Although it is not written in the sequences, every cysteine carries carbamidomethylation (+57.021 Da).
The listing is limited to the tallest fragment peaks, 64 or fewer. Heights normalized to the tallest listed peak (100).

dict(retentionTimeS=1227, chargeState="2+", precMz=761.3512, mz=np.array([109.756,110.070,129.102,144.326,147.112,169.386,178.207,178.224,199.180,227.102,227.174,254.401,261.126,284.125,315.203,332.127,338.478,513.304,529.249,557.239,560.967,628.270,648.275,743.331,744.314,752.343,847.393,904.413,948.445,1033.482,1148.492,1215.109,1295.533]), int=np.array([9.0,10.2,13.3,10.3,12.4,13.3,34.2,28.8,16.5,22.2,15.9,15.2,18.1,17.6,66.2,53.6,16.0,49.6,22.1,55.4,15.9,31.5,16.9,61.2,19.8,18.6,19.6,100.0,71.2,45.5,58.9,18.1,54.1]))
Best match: LM[Oxidation]LDEGSSCPTPAK (99%)
Calculated mass: 1520.6851 Da; Precursor error: +1.8 ppm; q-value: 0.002; Specificity: one end was not made by the enzyme; Order not shown by the fragments: L1-M2, S7-C9, P10-T11, P12-A13
Peaks accounted for: 904.41 y9; 315.20 y3; 743.33 y7-17; 1148.49 y11; 513.30 y5; 1033.48 y10; 744.31 b7-18; 847.39 y8; 752.34 precursor-18^2; 261.13 b2; 129.10 y1-18; 147.11 y1

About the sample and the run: The sample: run type: standard; material: synthetic tryptic peptide pool. The instrument in this experiment was Orbitrap Fusion ETD; ions were fragmented by HCD. No biological sample was used; the peptides were synthesised.